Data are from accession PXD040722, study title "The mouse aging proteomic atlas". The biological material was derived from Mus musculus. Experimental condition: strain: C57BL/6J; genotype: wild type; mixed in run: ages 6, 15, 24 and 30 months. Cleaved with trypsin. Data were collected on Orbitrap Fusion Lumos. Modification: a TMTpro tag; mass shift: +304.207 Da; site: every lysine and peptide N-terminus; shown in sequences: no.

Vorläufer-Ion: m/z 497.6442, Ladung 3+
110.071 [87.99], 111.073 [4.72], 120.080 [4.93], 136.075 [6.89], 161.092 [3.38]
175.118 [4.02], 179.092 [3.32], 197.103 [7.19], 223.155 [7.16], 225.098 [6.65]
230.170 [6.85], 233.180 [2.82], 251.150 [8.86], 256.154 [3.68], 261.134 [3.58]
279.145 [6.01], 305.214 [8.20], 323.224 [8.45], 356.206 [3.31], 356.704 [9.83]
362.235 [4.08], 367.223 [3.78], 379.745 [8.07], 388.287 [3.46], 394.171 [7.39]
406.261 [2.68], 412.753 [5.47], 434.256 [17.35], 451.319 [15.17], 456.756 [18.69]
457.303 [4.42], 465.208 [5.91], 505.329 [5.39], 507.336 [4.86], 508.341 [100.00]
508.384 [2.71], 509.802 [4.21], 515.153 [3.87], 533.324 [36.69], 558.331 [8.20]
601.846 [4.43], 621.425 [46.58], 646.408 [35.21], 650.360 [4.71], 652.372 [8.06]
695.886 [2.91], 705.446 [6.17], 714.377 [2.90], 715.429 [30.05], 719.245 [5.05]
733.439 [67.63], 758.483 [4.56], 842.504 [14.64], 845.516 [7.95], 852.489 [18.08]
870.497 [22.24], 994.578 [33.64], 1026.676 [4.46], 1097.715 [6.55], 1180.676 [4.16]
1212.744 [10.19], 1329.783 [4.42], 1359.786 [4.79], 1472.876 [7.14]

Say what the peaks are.
451.319: y1 +K; 508.341: y2 +G; 621.425: y3 +I; 758.483: y4 +H; 379.745: y4(2+); 845.516: y5 +S; 434.256: b1 +E; 533.324: b2 +V; 646.408: b3 +I; 733.439: b4 +S; 870.497: b5 +H; 715.429: b4-H2O; 852.489: b5-H2O; 406.261: a1; 505.329: a2; 705.446: a4; 842.504: a5; 197.103: internal-SH-CO; 223.155: internal-HI-CO; 225.098: internal-SH; 251.150: internal-HI; 110.071: immonium H; 305.214: cleaved tag; 111.073: immonium H M+1

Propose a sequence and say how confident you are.
EVISHIGK
P(correct): 99%